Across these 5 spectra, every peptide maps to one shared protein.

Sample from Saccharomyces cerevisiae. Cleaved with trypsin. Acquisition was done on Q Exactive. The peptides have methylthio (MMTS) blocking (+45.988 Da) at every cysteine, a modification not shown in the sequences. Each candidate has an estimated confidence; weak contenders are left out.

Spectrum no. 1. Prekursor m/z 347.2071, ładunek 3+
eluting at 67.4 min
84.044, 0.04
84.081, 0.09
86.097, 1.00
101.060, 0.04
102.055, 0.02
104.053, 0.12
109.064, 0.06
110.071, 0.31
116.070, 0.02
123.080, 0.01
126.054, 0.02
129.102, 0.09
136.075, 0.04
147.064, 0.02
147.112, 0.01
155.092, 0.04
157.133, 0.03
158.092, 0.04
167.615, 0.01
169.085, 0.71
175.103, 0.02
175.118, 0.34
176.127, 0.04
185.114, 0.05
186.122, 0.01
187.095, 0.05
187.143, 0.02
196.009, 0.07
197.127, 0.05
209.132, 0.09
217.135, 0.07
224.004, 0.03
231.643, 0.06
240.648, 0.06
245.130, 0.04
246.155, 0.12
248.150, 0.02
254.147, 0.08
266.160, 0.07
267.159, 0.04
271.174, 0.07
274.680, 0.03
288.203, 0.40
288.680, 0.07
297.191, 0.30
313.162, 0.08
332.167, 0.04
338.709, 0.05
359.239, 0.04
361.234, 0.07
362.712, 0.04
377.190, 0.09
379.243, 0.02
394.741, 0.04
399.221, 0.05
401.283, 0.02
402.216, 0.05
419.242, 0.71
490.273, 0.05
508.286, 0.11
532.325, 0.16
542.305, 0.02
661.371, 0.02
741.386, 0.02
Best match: HKLEIMLR 0.99
Annotation:
ion	m/z
y1	175.118
y2	288.203
y3	419.242
y4	532.325
y5	661.371
b2	266.160
b3	379.243
b4	508.286
y1-17	158.092
y2-17	271.174
y3-17	402.216
b2-18	248.150
b3-18	361.234
b4-18	490.273
int(IM-28)	217.135
int(IM)	245.130
immonium E-18	84.044
immonium K-17	84.081
immonium L/I	86.097
immonium E	102.055
immonium M	104.053
immonium H	110.071

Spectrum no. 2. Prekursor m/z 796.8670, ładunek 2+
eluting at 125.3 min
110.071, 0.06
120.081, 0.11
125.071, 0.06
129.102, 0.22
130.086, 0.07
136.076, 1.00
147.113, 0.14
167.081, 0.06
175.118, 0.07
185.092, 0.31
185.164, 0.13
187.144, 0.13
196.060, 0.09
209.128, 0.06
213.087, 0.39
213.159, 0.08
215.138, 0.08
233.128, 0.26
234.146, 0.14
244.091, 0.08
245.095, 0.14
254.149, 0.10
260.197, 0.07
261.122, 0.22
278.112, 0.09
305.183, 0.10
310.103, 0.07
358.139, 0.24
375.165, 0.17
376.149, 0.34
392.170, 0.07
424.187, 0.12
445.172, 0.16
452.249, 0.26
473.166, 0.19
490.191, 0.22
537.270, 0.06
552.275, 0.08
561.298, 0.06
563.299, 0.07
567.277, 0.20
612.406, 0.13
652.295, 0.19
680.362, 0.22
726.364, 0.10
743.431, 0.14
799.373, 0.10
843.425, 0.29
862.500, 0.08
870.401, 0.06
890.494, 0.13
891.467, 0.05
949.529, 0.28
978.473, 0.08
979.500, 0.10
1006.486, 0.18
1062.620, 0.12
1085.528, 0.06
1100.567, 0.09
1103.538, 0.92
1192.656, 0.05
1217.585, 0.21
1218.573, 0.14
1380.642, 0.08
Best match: DPYNPYYLDFASK 0.99
Annotation:
ion	m/z
y1	147.113
y2	234.146
y3	305.183
y4	452.249
y5	567.277
y6	680.362
y7	843.425
y8	1006.486
y9	1103.538
y9^2	552.275
y10	1217.585
y11	1380.642
b2	213.087
b3	376.149
b4	490.191
y1-18	129.102
y1-17	130.086
y9-18	1085.528
b3-18	358.139
b4-17	473.166
a2	185.092
int(PY-28)	233.128
int(PY)	261.122
int(YN)	278.112
int(PYN)	375.165
int(PYY)	424.187
int(PYYL)	537.270
int(PYYLD)	652.295
immonium F	120.081
immonium Y	136.076

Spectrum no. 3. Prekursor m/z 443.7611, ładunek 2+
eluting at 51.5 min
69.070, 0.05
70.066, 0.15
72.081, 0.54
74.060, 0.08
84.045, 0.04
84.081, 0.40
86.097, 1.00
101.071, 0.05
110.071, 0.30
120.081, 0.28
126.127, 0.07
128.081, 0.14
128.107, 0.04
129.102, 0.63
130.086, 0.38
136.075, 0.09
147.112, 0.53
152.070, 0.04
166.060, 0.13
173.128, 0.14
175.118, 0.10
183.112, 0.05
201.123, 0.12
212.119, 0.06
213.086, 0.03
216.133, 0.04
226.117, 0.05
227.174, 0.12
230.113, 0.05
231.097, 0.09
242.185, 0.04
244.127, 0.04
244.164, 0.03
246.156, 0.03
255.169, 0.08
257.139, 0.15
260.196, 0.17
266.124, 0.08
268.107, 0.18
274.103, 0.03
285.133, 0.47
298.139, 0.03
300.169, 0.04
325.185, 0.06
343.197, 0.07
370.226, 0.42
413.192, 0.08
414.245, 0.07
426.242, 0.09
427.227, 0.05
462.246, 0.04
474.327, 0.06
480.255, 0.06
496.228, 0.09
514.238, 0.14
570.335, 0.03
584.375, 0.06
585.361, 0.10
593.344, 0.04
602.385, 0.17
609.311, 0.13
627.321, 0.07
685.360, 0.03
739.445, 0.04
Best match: FHQTIIK 0.99
Annotation:
ion	m/z
y1	147.112
y2	260.196
y4	474.327
y5	602.385
y6	739.445
y6^2	370.226
b2	285.133
b3	413.192
b4	514.238
b5	627.321
y1-18	129.102
y1-17	130.086
y2-18	242.185
y5-18	584.375
y5-17	585.361
b4-18	496.228
b5-18	609.311
a2	257.139
int(II)	227.174
int(QT)	230.113
int(HQ)	266.124
int(QTI-18)	325.185
int(QTI)	343.197
int(HQTI)	480.255
immonium T	74.060
immonium Q-17	84.045
immonium K-17	84.081
immonium L/I	86.097
immonium Q	101.071
immonium H	110.071
immonium F	120.081

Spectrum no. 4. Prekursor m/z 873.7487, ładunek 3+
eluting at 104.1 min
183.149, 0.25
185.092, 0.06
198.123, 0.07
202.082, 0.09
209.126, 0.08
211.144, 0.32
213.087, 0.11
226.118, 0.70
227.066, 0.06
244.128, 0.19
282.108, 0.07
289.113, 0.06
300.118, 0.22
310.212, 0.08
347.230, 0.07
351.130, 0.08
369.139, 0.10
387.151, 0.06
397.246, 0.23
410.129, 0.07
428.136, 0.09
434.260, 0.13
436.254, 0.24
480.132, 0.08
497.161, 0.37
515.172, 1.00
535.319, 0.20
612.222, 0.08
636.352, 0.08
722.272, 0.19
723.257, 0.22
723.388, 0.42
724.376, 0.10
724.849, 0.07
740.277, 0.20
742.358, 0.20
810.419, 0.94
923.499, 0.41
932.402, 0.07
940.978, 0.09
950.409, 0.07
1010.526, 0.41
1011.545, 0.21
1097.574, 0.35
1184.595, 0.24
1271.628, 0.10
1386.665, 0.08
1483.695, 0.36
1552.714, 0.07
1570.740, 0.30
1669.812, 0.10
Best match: [-17.0265]-QDSNSPQPIVSPDSSSSLSSTTSSLK 0.99
Annotation:
ion	m/z
y3	347.230
y4	434.260
y5	535.319
y6	636.352
y7	723.388
y8	810.419
y9	923.499
y10	1010.526
y11	1097.574
y12	1184.595
y13	1271.628
y14	1386.665
y15	1483.695
y15^2	742.358
y16	1570.740
y17	1669.812
b2	227.066
b4	428.136
b5	515.172
b6	612.222
b7	740.277
b9	950.409
y16-18	1552.714
b4-18	410.129
b5-18	497.161
b7-18	722.272
b7-17	723.257
b9-18	932.402
int(PI-28)	183.149
int(SP)	185.092
int(PQ-28)	198.123
int(SN)	202.082
int(PI)	211.144
int(PD)	213.087
int(PQ)	226.118
int(SPD-18)	282.108
int(SNS)	289.113
int(SPD)	300.118
int(PIV)	310.212
int(SPDS)	387.151
int(PIVS)	397.246
int(PQPI)	436.254

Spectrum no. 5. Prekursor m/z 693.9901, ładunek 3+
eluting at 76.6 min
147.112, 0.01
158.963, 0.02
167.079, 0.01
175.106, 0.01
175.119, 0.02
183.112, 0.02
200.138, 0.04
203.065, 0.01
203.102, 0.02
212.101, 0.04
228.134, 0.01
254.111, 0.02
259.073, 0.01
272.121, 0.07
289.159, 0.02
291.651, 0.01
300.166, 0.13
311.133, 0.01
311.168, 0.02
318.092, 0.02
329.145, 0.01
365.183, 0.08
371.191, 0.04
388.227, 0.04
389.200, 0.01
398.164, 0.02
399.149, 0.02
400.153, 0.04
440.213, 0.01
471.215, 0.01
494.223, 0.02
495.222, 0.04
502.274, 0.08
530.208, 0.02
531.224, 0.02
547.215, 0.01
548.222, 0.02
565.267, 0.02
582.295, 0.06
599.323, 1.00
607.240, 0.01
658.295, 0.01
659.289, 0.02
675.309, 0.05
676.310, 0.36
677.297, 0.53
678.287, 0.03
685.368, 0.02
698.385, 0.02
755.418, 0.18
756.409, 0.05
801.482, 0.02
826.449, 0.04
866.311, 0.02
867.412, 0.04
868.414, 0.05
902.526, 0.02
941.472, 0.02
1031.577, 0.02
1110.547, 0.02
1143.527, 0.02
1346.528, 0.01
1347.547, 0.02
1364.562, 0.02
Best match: TTSVSGPSGYSDDAGVPNVNR 0.99
Annotation:
ion	m/z
y1	175.119
y2	289.159
y3	388.227
y4	502.274
y5	599.323
y5^2	300.166
y6	698.385
y7	755.418
y8	826.449
y9	941.472
y11	1143.527
b2	203.102
b4	389.200
y5-17	582.295
y5-17^2	291.651
b3-18	272.121
b4-18	371.191
b15-18	1364.562
a2	175.106
int(SD)	203.065
int(PN)	212.101
int(AGV)	228.134
int(VPN)	311.168
int(SDD)	318.092
int(SGPS)	329.145

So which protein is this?
Protein ECM21 (ECM21, P38167).

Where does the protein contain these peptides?
QDSNSPQPIVSPDSSSSLSSTTSSLK (488-513), DPYNPYYLDFASK (652-664), FHQTIIK (801-807), HKLEIMLR (841-848), TTSVSGPSGYSDDAGVPNVNR (958-978).

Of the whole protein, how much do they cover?
Of the 1117 residues in the protein, the peptides cover 75, or 7%.